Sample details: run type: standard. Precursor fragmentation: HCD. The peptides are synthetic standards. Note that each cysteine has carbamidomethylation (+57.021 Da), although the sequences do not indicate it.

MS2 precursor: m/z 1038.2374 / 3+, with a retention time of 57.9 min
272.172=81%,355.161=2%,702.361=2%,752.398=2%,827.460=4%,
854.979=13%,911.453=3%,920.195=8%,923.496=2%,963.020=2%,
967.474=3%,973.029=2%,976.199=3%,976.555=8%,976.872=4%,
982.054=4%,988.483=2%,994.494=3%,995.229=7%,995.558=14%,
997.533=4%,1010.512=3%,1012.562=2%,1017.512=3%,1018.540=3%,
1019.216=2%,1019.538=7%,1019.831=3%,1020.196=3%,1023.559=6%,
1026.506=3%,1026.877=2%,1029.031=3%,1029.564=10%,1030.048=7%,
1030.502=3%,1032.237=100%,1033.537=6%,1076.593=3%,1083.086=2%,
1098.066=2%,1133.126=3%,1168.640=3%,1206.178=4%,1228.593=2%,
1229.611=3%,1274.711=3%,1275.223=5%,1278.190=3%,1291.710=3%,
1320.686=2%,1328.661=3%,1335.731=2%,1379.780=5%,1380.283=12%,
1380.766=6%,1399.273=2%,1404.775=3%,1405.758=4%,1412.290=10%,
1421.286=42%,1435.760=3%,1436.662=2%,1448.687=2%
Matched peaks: y2 272.17, y10 1023.56, y16++ 854.98, y18++ 963.02, y22++ 1206.18, y23++ 1274.71, y25++ 1379.78, y28+++ 995.23, b4 355.16, b7 702.36, b13 1404.78, b27++ 1421.29, precursor-H2O+++ 1032.24, y28+++ isotope 995.56, y23++ isotope 1275.22, y25++ isotope 1380.28
Candidate peptides:
1. EGPAPLHFLLLTDTPRFALPQGLLAGDPR | 0.90
Modifications: none; Precursor mass error: +1.1 ppm; Backbone bonds with an ion: 8 of 28; Measured neutral mass: 3111.690 Da